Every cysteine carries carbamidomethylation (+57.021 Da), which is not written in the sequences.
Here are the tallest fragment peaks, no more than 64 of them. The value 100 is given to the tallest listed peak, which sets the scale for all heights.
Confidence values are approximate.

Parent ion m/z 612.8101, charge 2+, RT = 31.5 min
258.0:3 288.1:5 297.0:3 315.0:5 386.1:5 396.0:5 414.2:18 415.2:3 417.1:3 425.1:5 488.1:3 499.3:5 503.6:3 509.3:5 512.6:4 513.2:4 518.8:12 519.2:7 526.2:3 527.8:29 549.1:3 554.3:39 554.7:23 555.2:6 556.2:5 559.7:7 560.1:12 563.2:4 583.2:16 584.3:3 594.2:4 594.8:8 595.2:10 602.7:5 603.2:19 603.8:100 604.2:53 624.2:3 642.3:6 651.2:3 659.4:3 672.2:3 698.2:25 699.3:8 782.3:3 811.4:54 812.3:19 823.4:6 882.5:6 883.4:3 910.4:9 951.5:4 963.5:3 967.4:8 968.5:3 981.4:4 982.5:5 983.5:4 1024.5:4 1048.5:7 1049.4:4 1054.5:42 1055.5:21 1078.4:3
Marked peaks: 603.8 is precursor-H2O²⁺; 811.4 is y7; 1054.5 is y10; 554.3 is y11-H2O²⁺; 527.8 is y10²⁺; 698.2 is y6; 1055.5 is y10 M+1; 812.3 is y7 M+1; 414.2 is b5; 583.2 is y5; 518.8 is y10-H2O²⁺; 910.4 is y8; 967.4 is y9; 642.3 is b7; 499.3 is a6; 425.1 is y3; 563.2 is y11²⁺; 968.5 is y9 M+1; 415.2 is b5 M+1; 782.3 is b9-H2O; 1078.4 is b11; 584.3 is y5 M+1; 963.5 is b10; 526.2 is y4; 624.2 is b7-H2O
Top hit: VASGVIDGTYDK
Match confidence: 99%
Mods: none
Calculated mass: 1223.6034 Da
Precursor mass error: +1.8 ppm
Share of listed intensity explained: 62%
Bond coverage: 11 of 11
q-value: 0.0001

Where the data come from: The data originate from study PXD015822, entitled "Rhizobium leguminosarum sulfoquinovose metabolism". Source species: Rhizobium cf. leguminosarum. Recorded for this sample: material: whole cell lysate; treatment: sulfoquinovose. Digestion: trypsin. Acquisition details: instrument LTQ Orbitrap Elite, fragmentation CID. The fragment scans are low resolution (about ±0.5 m/z).